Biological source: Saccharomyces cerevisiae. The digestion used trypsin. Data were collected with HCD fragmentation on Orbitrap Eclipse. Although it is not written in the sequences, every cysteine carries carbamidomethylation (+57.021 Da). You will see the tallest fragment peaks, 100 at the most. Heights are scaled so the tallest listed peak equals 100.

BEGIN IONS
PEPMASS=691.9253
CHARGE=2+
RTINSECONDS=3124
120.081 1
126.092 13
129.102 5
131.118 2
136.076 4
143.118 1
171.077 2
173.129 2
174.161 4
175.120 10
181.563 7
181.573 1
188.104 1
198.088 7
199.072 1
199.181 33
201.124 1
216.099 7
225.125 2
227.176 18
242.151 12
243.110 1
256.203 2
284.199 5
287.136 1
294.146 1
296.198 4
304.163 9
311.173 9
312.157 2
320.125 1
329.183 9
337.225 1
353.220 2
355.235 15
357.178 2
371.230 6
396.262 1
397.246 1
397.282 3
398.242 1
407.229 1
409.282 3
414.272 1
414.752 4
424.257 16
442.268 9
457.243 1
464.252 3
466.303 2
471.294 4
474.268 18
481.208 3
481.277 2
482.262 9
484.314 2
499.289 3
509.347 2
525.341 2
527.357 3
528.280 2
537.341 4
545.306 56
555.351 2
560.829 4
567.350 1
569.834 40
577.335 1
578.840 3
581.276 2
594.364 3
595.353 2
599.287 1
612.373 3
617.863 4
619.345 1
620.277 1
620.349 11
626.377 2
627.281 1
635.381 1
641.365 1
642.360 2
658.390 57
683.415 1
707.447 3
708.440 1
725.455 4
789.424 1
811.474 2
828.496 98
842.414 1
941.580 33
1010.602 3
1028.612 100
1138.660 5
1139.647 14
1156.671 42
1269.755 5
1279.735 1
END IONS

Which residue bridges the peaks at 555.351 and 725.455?
Spacing 170.104 -> lysine (K) with acetylation, residue mass 170.106.

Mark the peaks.
K(ac)-17 immonium 126.092
K(ac) immonium 143.118
int. SI-28 173.129
y1 175.120
int. QS-28 188.104
int. QS-18 198.088
a2 199.181
int. SI 201.124
int. QS 216.099
b2 227.176
int. LQ 242.151
int. IK[Acetyl]-28 256.203
int. IK[Acetyl] 284.199
y2-17 287.136
y2 304.163
int. LQS-18 311.173
int. LQS 329.183
b3-18 337.225
int. SIK[Acetyl]-18 353.220
b3 355.235
int. SIK[Acetyl] 371.230
int. IK[Acetyl]I 397.282
a4 414.272
y6(2+) 414.752
b4-18 424.257
b4 442.268
y3-17 457.243
y7(2+) 471.294
y3 474.268
int. SIK[Acetyl]I 484.314
int. QSIK[Acetyl] 499.289
int. K[Acetyl]IAK[Acetyl] 525.341
a5 527.357
y4-17 528.280
b5-18 537.341
y4 545.306
b5 555.351
y9-18(2+) 569.834
y9(2+) 578.840
y10-18(2+) 626.377
y10(2+) 635.381
y5-17 641.365
y5 658.390
precursor-17(2+) 683.415
b6-18 707.447
b6 725.455
y6-17 811.474
y6 828.496
y7 941.580
y8-18 1010.602
y8 1028.612
y9-18 1138.660
y9-17 1139.647
y9 1156.671
y10 1269.755

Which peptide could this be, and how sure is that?
#1 ILQSIK[Acetyl]IAK[Acetyl]ER | 90%

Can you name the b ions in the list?
b2, b3, b4, b5 and b6.

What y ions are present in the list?
y1, y2, y3, y4, y5, y6, y7, y8, y9 and y10.